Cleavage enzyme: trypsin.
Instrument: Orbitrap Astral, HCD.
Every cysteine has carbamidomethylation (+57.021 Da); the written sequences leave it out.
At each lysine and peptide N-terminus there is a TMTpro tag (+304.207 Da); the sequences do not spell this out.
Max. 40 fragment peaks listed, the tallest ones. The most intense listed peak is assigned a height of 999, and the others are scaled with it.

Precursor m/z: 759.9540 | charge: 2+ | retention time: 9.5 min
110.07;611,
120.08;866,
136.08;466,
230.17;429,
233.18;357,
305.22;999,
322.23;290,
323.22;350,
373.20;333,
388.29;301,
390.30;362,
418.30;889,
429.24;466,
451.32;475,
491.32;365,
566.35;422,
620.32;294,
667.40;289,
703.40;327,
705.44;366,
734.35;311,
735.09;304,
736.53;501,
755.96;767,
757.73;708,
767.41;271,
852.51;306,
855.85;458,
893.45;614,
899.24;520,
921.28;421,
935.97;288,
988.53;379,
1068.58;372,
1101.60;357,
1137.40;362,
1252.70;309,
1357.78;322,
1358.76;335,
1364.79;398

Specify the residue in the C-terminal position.
K (lysine).

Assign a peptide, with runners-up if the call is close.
{"ILSSFTDK": 0.99}

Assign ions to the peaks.
451.32 = y1 | 566.35 = y2 | 667.40 = y3 | 988.53 = y6 | 1101.60 = y7 | 418.30 = b1 | 705.44 = b4 | 852.51 = b5 | 1068.58 = b7 | 390.30 = a1 | 120.08 = imm. F | 305.22 = whole tag

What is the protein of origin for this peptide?
ATP-dependent translocase ABCB1 (ABCB1, P08183), residues 235 to 242.